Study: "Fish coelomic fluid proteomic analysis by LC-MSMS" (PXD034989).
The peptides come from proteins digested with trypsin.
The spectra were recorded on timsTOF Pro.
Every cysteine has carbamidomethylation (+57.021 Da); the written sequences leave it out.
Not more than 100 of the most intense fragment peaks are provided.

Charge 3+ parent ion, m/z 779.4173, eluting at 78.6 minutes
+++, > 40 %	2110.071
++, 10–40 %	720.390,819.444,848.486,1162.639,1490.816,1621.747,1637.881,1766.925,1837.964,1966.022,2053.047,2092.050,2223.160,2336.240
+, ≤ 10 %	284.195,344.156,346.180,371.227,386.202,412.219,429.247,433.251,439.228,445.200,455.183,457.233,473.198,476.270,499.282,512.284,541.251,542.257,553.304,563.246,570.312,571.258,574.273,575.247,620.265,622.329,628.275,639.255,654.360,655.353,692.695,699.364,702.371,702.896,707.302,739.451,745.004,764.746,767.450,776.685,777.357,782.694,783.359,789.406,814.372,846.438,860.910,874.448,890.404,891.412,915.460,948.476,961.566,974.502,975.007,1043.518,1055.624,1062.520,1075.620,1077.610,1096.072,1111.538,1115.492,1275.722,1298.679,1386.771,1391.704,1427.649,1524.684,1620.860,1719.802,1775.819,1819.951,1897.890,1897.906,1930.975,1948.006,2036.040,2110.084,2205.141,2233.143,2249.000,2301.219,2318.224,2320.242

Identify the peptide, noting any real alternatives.
LLGSQAEFSQLSNIKPFTIDK - 0.99

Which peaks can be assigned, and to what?
284.195: b3, 344.156: internal GSQA, 371.227: b4, 386.202: internal LGSQ, 476.270: y4, 499.282: b5, 699.364: b7, 702.371: y6-H2O, 720.390: y6, 819.444: y14++, 846.438: b8, 848.486: y7, 915.460: b9-H2O, 961.566: y8, 974.502: y17-H2O++, 975.007: y17-NH3++, 1043.518: b10-H2O, 1075.620: y9, 1162.639: y10, 1275.722: y11, 1386.771: y12-NH3, 1490.816: y13, 1620.860: y14-NH3, 1637.881: y14, 1766.925: y15, 1819.951: y16-H2O, 1837.964: y16, 1948.006: y17-H2O, 1966.022: y17, 2036.040: y18-NH3, 2053.047: y18, 2092.050: y19-H2O, 2110.084: y19, 2205.141: y20-H2O, 2223.160: y20, 2336.240: precursor

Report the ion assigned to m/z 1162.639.
m/z 1162.639 is due to y10, that is, the last 10 residues (SNIKPFTIDK), charge 1+.